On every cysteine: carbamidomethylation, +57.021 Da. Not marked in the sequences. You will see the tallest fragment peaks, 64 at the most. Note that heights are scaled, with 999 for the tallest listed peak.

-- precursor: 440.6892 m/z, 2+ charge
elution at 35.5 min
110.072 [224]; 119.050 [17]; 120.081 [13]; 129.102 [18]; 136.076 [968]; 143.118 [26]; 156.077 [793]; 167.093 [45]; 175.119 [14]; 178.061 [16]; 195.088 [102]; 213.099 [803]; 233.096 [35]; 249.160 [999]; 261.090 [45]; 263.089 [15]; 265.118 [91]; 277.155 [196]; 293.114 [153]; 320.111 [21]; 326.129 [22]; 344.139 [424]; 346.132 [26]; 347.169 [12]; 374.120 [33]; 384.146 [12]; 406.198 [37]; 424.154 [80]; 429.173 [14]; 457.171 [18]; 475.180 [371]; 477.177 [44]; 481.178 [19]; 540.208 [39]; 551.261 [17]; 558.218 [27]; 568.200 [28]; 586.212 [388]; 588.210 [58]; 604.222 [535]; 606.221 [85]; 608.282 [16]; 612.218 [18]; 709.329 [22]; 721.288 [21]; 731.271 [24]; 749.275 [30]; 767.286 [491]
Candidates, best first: {"IYEMMGH": "confident"}
Mods: none; Monoisotopic mass: 879.3619 Da; Mass error: +2.2 ppm; Matched intensity: 91%; From protein: UDP-GalNAc:beta-1,3-N-acetylgalactosaminyltransferase 1 (B3GALNT1, O75752); Protein's organism: Homo sapiens; Neutral mass: 879.364 Da; Stretches of unproven order: none
Fragment ions: immonium H at 110.072, immonium Y at 136.076, y1 at 156.077, y2-H2O at 195.088, y2 at 213.099, internal-EM-CO at 233.096, a2 at 249.160, internal-EM at 261.090, internal-MM at 263.089, internal-YE-CO at 265.118, b2 at 277.155, internal-YE at 293.114, internal-MMG at 320.111, y3-H2O at 326.129, y3 at 344.139, y6++ at 384.146, b3 at 406.198, internal-YEM at 424.154, y4-H2O at 457.171, y4 at 475.180, y5-H2O at 586.212, y5 at 604.222, y6-H2O at 749.275, y6 at 767.286

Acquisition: This one is from Homo sapiens. Ions fragmented via HCD.